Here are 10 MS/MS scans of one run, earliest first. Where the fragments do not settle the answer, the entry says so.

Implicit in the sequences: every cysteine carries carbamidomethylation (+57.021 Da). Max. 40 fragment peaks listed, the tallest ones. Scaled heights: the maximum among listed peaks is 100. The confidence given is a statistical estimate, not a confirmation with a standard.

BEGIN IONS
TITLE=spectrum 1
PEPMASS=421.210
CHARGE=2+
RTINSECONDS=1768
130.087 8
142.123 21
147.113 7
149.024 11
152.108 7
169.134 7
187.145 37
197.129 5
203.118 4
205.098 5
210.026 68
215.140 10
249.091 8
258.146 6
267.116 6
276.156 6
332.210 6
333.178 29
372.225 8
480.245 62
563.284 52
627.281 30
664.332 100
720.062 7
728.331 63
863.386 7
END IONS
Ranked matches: {"LTGFM(ox)EK": "80%"}
Interpreted peaks: 147.113 (y1); 276.156 (y2); 627.281 (y5); 728.331 (y6); 215.140 (b2); 130.087 (y1-NH3); 258.146 (y2-H2O); 563.284 (y5-CH4SO); 664.332 (y6-CH4SO); 197.129 (b2-H2O); 187.145 (a2)

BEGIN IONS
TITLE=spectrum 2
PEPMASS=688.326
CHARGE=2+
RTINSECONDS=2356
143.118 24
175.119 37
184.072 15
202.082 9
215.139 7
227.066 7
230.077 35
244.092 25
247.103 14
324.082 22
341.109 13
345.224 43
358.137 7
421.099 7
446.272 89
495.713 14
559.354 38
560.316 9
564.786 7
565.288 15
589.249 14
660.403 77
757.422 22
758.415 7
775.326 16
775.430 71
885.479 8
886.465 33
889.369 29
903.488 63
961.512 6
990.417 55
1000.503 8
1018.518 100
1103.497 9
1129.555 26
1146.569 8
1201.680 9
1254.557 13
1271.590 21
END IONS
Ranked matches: {"NDQDQDTITGLR": "99%"}
Share of listed intensity explained: 70% | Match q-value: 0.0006 | Order not fixed by the main ion series: N1-D2, G10-L11
Interpreted peaks: 175.119 (y1); 345.224 (y3); 446.272 (y4); 559.354 (y5); 660.403 (y6); 775.430 (y7); 903.488 (y8); 1018.518 (y9); 1146.569 (y10); 230.077 (b2); 358.137 (b3); 757.422 (y7-H2O); 885.479 (y8-H2O); 886.465 (y8-NH3); 1000.503 (y9-H2O); 1129.555 (y10-NH3); 564.786 (y10-H2O²⁺); 341.109 (b3-NH3); 202.082 (a2); 215.139 (internal TI); 244.092 (internal DQ)

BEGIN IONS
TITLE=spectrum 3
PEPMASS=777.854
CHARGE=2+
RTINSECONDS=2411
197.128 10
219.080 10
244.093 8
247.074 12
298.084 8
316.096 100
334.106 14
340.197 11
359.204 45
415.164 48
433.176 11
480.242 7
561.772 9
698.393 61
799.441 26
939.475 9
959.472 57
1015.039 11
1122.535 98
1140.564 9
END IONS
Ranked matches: no reliable match

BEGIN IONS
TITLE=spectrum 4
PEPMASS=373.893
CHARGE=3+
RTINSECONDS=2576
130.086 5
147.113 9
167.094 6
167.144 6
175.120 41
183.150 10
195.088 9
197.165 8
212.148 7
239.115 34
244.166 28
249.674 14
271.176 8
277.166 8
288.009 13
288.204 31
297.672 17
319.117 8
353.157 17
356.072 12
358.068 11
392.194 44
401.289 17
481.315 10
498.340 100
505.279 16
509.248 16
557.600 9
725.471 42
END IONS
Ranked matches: {"GVTHNIPLLR": "98%"}
Share of listed intensity explained: 59% | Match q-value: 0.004 | Order not fixed by the main ion series: G1-H4
Interpreted peaks: 175.120 (y1); 288.204 (y2); 401.289 (y3); 498.340 (y4); 249.674 (y4²⁺); 725.471 (y6); 509.248 (b5); 271.176 (y2-NH3); 481.315 (y4-NH3); 239.115 (internal TH); 353.157 (internal THN)

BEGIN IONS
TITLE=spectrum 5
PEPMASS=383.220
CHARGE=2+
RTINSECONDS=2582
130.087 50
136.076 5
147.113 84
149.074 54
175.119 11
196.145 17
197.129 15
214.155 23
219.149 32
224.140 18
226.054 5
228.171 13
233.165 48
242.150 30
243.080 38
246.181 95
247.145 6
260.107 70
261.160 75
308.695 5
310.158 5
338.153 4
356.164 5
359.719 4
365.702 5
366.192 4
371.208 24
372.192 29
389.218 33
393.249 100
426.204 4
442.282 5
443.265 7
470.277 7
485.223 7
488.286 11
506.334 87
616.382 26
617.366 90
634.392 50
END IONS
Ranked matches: unidentified

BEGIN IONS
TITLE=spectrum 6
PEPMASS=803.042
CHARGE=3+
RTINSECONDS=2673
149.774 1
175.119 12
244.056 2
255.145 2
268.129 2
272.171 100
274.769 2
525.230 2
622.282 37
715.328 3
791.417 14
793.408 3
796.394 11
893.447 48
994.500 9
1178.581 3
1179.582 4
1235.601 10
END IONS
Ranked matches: {"VDGSNLEGGSQQGPSTPPNTPDPR": "90%"}
Share of listed intensity explained: 91% | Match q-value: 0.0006 | Order not fixed by the main ion series: V1-E7, G8-Q12, P14-S15, P18-D22
Interpreted peaks: 175.119 (y1); 272.171 (y2); 796.394 (y7); 893.447 (y8); 994.500 (y9); 1178.581 (y11); 1235.601 (y12); 715.328 (b7); 255.145 (y2-NH3); 525.230 (internal PNTPD); 622.282 (internal PPNTPD); 1179.582 (y11+i)

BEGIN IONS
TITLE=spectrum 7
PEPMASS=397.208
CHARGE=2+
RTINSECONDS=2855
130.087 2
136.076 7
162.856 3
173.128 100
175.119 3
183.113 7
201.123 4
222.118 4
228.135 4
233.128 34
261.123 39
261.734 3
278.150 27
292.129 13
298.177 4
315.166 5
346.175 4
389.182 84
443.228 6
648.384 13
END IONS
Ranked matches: no confident match

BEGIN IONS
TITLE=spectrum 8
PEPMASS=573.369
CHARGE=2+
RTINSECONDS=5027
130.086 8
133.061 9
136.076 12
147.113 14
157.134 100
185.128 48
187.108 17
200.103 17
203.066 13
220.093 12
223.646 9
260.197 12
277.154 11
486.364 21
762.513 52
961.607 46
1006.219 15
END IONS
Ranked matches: {"ALAQYLLLLK": "95%"}
Share of listed intensity explained: 82% | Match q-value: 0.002 | Order not fixed by the main ion series: A1-L2, A3-Q4, Y5-L6
Interpreted peaks: 147.113 (y1); 260.197 (y2); 486.364 (y4); 762.513 (y6); 961.607 (y8); 185.128 (b2); 130.086 (y1-NH3); 157.134 (a2); 200.103 (internal AQ); 277.154 (internal YL); 136.076 (immonium Y)

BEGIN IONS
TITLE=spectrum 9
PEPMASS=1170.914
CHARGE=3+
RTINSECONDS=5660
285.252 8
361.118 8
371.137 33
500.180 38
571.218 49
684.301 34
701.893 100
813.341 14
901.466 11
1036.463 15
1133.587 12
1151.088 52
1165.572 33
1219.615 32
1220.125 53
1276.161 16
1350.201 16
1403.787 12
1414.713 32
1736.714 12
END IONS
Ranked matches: {"(pyro)-QVCEALEFLHSQNIGHFDIRPENIIYQTR": "90%"}
Share of listed intensity explained: 78% | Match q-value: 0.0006 | Order not fixed by the main ion series: Q1-C3, S11-G15, H16-D18, I19-R20, P21-R29
Interpreted peaks: 1133.587 (y9); 701.893 (y11²⁺); 901.466 (y14²⁺); 1151.088 (y19²⁺); 1219.615 (y20²⁺); 1276.161 (y21²⁺); 371.137 (b3); 500.180 (b4); 571.218 (b5); 684.301 (b6); 813.341 (b7); 361.118 (internal CEA); 1220.125 (y20²⁺+i)

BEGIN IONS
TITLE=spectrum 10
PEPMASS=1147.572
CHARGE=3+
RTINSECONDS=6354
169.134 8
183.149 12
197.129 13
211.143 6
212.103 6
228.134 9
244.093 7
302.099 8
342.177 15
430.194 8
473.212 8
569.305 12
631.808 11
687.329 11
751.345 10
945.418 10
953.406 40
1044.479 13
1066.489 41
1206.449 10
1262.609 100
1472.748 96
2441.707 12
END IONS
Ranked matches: {"SNDKELEEVNLNNIQDIPIPVLSDLCEAMK": "90%"}
Share of listed intensity explained: 88% | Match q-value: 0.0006 | Order not fixed by the main ion series: S1-L6, N10-I17, P18-I19, P20-V21, S23-D24, L25-K30
Interpreted peaks: 751.345 (y6); 953.406 (y8); 1066.489 (y9); 1262.609 (y11); 631.808 (y11²⁺); 1472.748 (y13); 687.329 (b6); 945.418 (b8); 473.212 (b8²⁺); 1044.479 (b9); 169.134 (internal PV-CO); 183.149 (internal IP-CO); 197.129 (internal PV); 211.143 (internal IP); 228.134 (internal NL); 244.093 (internal QD); 342.177 (internal NLN)

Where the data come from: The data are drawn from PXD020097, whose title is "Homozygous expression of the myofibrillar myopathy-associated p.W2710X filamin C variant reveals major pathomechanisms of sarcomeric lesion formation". Organism: Mus musculus. The study examines homozygous knock-in mice carrying the myofibrillar myopathy-associated filamin C p.W2711X truncation to uncover mechanisms of sarcomeric lesion formation. Type I and type II fibers were laser-microdissected from soleus muscle of homozygous and wild-type mice and compared by label-free spectral-counting proteomics. Experimental condition: material: soleus muscle fiber sarcoplasm, laser-microdissected; extract: tryptic digest. The sample was digested using trypsin. Which instrument? Q Exactive.